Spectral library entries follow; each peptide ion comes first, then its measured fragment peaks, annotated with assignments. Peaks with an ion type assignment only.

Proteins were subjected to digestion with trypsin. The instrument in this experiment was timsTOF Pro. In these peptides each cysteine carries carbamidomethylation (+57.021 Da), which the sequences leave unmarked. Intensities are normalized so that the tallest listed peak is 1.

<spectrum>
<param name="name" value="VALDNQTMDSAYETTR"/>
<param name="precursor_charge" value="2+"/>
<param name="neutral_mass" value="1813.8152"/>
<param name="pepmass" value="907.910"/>
<MZ>276.169 377.211 399.222 506.255 513.266 624.293 641.317 669.313 725.341 740.351 742.365 827.387 873.412 899.404 942.412 988.437 1073.452 1174.501 1302.562 1309.563 1416.618 1626.699 1644.724 1715.746 1814.808</MZ>
<int>0.022 0.024 0.013 0.039 0.020 0.037 0.047 0.046 0.030 0.033 0.037 0.062 0.022 0.037 0.102 0.014 0.069 0.083 0.019 0.016 0.022 0.015 0.127 0.038 1.000</int>
<ann>"y2" "y3" "b4" "y4" "b5" "b6-NH3" "b6" "y5" "b7-NH3" "y6" "b7" "y7" "b8" "parent-NH3++" "y8" "b9" "y9" "y10" "y11" "b12" "y12" "y14-H2O" "y14" "y15" "parent"</ann>
</spectrum>
Confidence: 99%

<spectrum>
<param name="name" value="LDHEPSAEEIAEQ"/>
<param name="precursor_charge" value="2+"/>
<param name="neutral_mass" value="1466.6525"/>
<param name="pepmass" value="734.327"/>
<MZ>347.153 495.217 504.714 596.768 879.370 990.404 1008.422 1121.518 1192.546 1321.583</MZ>
<int>0.240 0.477 0.275 0.150 0.246 0.202 1.000 0.242 0.465 0.311</int>
<ann>"y3" "b4" "b9++" "b11++" "b8" "b9-H2O" "b9" "b10" "b11" "b12"</ann>
</spectrum>
Confidence: 98%

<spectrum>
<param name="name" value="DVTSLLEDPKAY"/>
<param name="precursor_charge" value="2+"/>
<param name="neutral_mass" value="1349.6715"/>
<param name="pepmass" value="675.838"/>
<MZ>385.170 403.175 478.264 498.250 593.289 704.338 722.329 835.425 948.514 1035.523 1136.589</MZ>
<int>0.399 0.110 0.940 0.292 0.367 0.092 0.665 1.000 0.375 0.380 0.427</int>
<ann>"b4-H2O" "b4" "y4" "b5-H2O" "y5" "y6-H2O" "y6" "y7" "y8" "y9" "y10"</ann>
</spectrum>
Confidence: 99%